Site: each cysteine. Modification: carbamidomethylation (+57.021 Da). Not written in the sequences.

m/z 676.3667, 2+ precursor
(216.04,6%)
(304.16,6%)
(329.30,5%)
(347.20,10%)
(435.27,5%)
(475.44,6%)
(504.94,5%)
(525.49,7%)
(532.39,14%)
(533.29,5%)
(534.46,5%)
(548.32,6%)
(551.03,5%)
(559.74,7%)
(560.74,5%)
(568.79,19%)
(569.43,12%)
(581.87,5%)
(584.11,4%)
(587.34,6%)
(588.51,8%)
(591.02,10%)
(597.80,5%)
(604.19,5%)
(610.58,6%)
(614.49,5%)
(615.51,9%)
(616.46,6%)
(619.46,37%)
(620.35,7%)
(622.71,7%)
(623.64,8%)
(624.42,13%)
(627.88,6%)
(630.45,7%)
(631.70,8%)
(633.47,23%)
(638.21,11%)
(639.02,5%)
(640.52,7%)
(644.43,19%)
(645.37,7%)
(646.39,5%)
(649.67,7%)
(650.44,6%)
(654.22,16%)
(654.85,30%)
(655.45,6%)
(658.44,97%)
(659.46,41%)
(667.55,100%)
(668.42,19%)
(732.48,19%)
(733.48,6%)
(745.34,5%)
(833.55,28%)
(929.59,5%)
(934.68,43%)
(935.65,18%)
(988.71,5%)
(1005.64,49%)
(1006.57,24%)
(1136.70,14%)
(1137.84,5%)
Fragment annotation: [(475.44, "y4"), (532.39, "y5"), (619.46, "y6"), (732.48, "y7"), (833.55, "y8"), (934.68, "y9"), (1005.64, "y10"), (1136.70, "y11"), (568.79, "y11++"), (216.04, "b2"), (347.20, "b3"), (620.35, "b6"), (988.71, "y10-NH3"), (329.30, "b3-H2O"), (667.55, "prec-H2O++"), (533.29, "y5 isotope"), (935.65, "y9 isotope"), (1006.57, "y10 isotope"), (1137.84, "y11 isotope")]
First choice: NTMATTLSGTVKK
Confidence in the match: 0.99
Modifications: none | Backbone bonds with an ion: 8 of 12 | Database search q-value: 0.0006 | From protein: Oligopeptidase PepF (pepF, O31605) | Protein positions: 296-308 | Organism: Bacillus subtilis | Observed mass: 1350.719 Da | Order not shown by the fragments: N1-T2, T10-K13

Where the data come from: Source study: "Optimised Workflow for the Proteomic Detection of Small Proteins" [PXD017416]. The sample analysed here came from Bacillus subtilis subsp. subtilis str. 168. Recorded for this sample: strain: 168 trp+; material: cells; extract: Lys-C digest; method: LTQ Orbitrap Elite, CID. Precursors were fragmented using CID. Fragments were measured at unit resolution, so match them within 0.5 m/z.